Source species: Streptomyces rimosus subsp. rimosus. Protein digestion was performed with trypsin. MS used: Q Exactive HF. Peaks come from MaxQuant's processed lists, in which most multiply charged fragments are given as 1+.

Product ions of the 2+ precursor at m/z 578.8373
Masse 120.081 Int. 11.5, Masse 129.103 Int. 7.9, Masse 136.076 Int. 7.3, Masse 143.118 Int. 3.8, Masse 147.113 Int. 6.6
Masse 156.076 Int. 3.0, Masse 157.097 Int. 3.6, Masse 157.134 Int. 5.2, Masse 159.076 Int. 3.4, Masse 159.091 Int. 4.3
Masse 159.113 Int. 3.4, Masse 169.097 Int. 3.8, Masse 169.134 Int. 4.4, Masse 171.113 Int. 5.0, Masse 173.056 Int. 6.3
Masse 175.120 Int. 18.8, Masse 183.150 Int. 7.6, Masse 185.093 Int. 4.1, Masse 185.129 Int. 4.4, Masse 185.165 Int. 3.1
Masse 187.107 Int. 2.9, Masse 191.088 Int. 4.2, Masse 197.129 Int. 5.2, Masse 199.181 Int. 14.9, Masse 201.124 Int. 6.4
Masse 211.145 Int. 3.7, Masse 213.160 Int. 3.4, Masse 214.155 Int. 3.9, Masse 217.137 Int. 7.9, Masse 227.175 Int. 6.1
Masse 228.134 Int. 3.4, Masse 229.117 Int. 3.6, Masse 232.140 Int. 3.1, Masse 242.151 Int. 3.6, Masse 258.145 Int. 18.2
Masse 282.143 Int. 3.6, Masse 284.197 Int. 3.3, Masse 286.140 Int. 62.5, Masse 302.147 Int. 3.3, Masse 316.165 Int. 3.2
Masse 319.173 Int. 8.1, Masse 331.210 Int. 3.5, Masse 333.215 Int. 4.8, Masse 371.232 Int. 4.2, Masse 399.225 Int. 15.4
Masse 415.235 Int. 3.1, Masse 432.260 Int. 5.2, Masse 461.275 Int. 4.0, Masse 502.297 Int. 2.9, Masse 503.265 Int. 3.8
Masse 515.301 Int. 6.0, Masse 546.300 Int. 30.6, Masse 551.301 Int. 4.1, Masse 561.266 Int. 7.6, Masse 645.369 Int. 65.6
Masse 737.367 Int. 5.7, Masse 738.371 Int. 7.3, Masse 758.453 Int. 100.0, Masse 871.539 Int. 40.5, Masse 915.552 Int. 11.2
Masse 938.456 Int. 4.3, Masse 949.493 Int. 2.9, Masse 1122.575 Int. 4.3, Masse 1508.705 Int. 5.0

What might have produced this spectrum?
DGLILVNLSGR
Confidence: almost certain, 99%

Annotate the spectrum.
y(7) = 758.453, y(6) = 645.369, b(3) = 286.140, y(8) = 871.539, y(5) = 546.300, y(1) = 175.120, a(3) = 258.145, b(4) = 399.225, int LI-CO = 199.181, y(3) = 319.173, int LS = 201.124, b(2) = 173.056, int LI = 227.175, y(4) = 432.260, int GL = 171.113, a(4) = 371.232, int GL-CO = 143.118, int NL = 228.134, int LV = 213.160, y(3)-NH3 = 302.147, int GLI = 284.197, y(4)-NH3 = 415.235, y(2) = 232.140, int LV-CO = 185.165

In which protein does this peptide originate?
Tryptophan synthase beta chain (trpB, A0ABY3ZAP8), residues 381 to 391.